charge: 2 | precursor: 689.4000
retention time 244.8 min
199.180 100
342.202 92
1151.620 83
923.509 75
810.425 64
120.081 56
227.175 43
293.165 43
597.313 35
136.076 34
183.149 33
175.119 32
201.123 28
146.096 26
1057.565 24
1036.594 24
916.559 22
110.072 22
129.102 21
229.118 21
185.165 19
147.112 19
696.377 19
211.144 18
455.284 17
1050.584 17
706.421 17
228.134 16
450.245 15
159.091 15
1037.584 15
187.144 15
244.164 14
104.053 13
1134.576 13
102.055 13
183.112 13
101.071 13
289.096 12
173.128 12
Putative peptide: LIDILNVFFQR
Match probability: 99%
Chemical formula: C66H104N16O16
Mass error: +2.8 ppm
Matched intensity: 62%
Cleavages seen: 8 of 10
Measured neutral mass: 1376.785 Da
Order taken from the database: F9-Q10
Matched peaks:
- 101.071: imm Q
- 120.081: imm F
- 175.119: y1
- 199.180: a2
- 201.123: internal ID-CO
- 227.175: b2
- 228.134: internal LN
- 229.118: internal ID
- 342.202: b3
- 450.245: y3
- 455.284: b4
- 597.313: y4
- 696.377: y5
- 810.425: y6
- 923.509: y7
- 1036.594: y8
- 1151.620: y9

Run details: Sample origin: Homo sapiens. The sample: strain: OVISE; material: cultured cells; genotype: ARID1A mutant with tet-inducible wild-type ARID1A; treatment: doxycycline (ARID1A induction); dose: 1 µg/ml; time: 96 h; medium: RPMI 1640 with 10% fetal calf serum. Digested with trypsin. Fragmentation | HCD.